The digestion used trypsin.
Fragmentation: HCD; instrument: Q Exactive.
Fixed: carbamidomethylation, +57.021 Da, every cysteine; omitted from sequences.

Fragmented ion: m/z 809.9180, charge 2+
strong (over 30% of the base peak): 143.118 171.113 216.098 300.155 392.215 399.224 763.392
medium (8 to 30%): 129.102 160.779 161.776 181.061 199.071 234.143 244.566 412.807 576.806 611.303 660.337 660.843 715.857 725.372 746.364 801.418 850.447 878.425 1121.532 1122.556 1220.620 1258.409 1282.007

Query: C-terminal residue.
K, lysine.

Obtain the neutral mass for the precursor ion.
1617.821 Da, calculated as (m/z − 1.00728) × 2.

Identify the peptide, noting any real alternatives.
* GIEVVDKDGNTVGTSK | confident

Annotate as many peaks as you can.
y1-H2O: 129.10
a2: 143.12
b2: 171.11
NT internal: 216.10
y2: 234.14
b3: 300.16
y4: 392.22
b4: 399.22
y13++: 660.34
y14-H2O++: 715.86
y8-NH3: 746.36
y8: 763.39
prec-NH3++: 801.42
y9: 878.43
y11: 1121.53
y12: 1220.62

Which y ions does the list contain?
y2, y4, y8, y9, y11, y12 and y13.